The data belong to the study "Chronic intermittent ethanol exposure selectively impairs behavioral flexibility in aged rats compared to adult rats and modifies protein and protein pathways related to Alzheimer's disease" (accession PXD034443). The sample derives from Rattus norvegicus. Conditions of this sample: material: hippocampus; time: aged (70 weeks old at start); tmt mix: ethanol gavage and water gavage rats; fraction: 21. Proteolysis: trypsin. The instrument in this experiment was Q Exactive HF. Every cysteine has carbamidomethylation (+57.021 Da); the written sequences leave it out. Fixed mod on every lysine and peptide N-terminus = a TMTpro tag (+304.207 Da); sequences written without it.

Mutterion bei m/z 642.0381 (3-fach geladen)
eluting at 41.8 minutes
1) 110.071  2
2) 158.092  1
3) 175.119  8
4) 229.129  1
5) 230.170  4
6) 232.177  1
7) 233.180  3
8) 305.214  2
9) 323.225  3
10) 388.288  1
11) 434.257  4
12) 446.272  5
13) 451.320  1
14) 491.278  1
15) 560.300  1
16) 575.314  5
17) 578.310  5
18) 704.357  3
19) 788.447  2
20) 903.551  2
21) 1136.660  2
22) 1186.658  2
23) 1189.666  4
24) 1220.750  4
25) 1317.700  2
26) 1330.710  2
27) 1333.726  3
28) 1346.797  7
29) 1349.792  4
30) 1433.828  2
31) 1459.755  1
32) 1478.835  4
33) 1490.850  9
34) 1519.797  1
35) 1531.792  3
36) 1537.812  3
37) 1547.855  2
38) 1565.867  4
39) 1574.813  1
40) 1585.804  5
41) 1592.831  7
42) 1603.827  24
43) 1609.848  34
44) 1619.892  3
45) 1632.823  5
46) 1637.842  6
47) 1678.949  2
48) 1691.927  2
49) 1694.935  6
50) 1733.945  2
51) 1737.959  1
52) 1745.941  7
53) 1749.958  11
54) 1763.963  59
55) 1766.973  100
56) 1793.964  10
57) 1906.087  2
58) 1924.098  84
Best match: EGSPLKEESLAR (firm)
Mods: only the fixed ones; Calculated monoisotopic mass: 1923.0922 Da; From protein: Ermin (Ermn, Q5RJL0); Residues: 210-221; Species: Rattus norvegicus; Precursor neutral mass: 1923.092 Da; Stretches of unproven order: P4-L5
Matched peaks: y1-NH3 = 158.09 | y1 = 175.12 | y2-NH3 = 229.13 | tag ion = 305.21 | b1 = 434.26 | y4 = 446.27 | b2 = 491.28 | b3-H2O = 560.30 | y5 = 575.31 | b3 = 578.31 | y6 = 704.36 | b5 = 788.45 | y7 = 1136.66 | b6 = 1220.75 | y9 = 1346.80 | b7 = 1349.79 | y10 = 1433.83 | b8 = 1478.84 | y11 = 1490.85 | b9-H2O = 1547.86 | b9 = 1565.87 | b10 = 1678.95 | p = 1924.10